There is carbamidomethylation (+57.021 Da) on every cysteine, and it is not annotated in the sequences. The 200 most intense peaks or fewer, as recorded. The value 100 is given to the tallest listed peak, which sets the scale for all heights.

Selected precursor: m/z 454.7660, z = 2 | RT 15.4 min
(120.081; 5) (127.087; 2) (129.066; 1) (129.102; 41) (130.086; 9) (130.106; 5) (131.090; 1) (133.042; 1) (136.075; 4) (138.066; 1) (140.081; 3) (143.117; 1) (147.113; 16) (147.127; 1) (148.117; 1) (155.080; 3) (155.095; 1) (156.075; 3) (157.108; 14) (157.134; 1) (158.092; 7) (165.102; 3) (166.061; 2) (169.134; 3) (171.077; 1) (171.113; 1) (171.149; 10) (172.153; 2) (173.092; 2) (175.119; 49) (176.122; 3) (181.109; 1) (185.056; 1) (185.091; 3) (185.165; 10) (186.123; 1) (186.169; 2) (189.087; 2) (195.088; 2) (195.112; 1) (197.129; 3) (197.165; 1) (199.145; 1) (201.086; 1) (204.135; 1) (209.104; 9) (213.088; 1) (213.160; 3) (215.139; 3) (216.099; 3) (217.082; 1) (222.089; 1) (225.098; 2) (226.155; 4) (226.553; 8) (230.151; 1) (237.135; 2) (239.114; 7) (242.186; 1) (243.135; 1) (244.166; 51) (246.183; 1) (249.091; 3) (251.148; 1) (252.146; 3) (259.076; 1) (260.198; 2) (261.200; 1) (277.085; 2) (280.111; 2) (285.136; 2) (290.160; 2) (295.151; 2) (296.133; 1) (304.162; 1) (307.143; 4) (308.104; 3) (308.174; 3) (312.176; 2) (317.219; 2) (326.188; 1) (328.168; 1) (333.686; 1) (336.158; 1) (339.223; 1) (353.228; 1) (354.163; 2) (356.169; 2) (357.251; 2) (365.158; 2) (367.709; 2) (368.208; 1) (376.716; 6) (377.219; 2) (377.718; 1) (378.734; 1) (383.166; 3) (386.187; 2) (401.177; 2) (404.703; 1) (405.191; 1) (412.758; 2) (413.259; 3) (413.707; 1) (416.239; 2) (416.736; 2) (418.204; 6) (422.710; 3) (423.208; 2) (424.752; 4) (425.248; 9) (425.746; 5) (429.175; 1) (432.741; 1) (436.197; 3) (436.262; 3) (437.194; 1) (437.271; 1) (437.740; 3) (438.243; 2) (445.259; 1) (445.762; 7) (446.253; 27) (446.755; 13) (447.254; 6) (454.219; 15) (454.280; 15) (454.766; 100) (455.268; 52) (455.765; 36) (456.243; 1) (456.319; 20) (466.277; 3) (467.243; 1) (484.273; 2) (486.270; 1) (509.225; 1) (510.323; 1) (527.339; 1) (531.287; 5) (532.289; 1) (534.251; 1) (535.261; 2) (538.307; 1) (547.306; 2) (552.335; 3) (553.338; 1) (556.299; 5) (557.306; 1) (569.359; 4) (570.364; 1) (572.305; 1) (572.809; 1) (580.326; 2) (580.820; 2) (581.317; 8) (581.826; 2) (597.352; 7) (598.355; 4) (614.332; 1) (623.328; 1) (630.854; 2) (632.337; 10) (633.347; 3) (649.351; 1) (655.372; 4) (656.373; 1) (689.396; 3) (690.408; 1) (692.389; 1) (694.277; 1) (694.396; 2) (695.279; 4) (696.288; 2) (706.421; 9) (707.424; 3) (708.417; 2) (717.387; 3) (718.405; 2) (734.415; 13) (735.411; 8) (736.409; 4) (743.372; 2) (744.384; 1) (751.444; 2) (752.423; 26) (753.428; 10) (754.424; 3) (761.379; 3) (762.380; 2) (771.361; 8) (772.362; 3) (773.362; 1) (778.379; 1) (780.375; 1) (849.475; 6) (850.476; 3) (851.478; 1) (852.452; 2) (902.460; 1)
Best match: RPVMIHR
Estimated confidence: 99%
Elemental formula: C39H69N15O8S
Theoretical neutral mass: 907.5174 Da
Precursor error: +0.0 ppm
Protein's organism: Fervidobacterium pennivorans
Precursor neutral mass: 907.517 Da
Order not fixed by the main ion series: none
Ions assigned: 157.108 y1-H2O, 158.092 y1-NH3, 175.119 y1, 176.122 y1 iso1, 237.135 b2-NH3, 295.151 y2-NH3, 312.176 y2, 328.168 internal-PVM, 353.228 b3, 367.709 b6(2+), 368.208 b6(2+) iso1, 376.716 y6(2+), 377.219 y6(2+) iso1, 377.718 y6(2+) iso2, 445.762 precursor-H2O(2+), 446.253 precursor-NH3(2+), 446.755 precursor-NH3(2+) iso1, 447.254 precursor-NH3(2+) iso2, 454.766 precursor(2+), 455.268 precursor(2+) iso1, 455.765 precursor(2+) iso2, 467.243 b4-NH3, 484.273 b4, 556.299 y4, 557.306 y4 iso1, 569.359 a5, 570.364 a5 iso1, 580.326 b5-NH3, 597.352 b5, 598.355 b5 iso1, 655.372 y5, 656.373 y5 iso1, 706.421 a6, 707.424 a6 iso1, 717.387 b6-NH3, 734.415 b6, 752.423 y6, 753.428 y6 iso1

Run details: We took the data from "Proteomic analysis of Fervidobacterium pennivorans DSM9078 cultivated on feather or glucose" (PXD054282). Species: Fervidobacterium pennivorans DSM 9078. Digest: trypsin. The spectra were recorded on Orbitrap Exploris 480.